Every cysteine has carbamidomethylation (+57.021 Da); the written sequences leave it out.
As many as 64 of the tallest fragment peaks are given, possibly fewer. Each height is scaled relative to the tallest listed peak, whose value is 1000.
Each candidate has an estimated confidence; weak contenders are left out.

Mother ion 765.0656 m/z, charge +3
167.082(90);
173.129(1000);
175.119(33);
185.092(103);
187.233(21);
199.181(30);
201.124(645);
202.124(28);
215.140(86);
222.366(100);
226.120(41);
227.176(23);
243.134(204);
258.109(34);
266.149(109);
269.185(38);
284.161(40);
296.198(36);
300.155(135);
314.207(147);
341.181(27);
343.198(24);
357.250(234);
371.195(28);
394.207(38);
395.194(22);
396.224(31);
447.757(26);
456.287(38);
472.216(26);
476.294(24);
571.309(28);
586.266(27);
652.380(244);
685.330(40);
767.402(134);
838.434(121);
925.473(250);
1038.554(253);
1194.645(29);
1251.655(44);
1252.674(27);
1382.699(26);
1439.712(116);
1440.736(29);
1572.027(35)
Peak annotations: 357.250 = y3 +PLK, 652.380 = y6 +GTH, 767.402 = y7 +N(+0.98), 838.434 = y8 +A, 925.473 = y9 +S, 1038.554 = y10 +I, 1194.645 = y12 +GV, 1251.655 = y13 +G, 1382.699 = y14 +M, 1439.712 = y15 +G, 201.124 = b2 +SL, 314.207 = b3 +L, 571.309 = b6 +EGA, 476.294 = y4-H2O, 296.198 = b3-H2O, 173.129 = a2, 167.082 = internal PS-H2O, 185.092 = internal PS, 199.181 = internal LL-CO, 215.140 = internal LE-CO, 226.120 = internal GAP, 227.176 = internal LL, 243.134 = internal LE, 258.109 = internal EGA, 266.149 = internal PSV-H2O, 284.161 = internal PSV, 300.155 = internal LEG, 341.181 = internal PSVG, 371.195 = internal LEGA
Candidates:
- SLLEGAPSVGMGGVISAN(+0.98)GTHPLK (firm)
Elemental formula: C99H165N27O33S | Error: -1.5 ppm | Backbone bonds with an ion: 13 of 23 | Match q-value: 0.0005 | Protein: K Homology domain-containing protein (SMACR_00067, A0A8S8ZHL5)

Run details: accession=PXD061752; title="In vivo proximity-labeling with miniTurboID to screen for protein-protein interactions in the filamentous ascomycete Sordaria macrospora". The sample originates from Sordaria macrospora. Conditions of this sample: material: mycelium, biotin affinity-enriched proteins; medium: Biomalt maize medium. Digest: trypsin. MS used: Q Exactive HF. Fragment peaks have been charge-reduced to 1+ wherever their charge could be determined.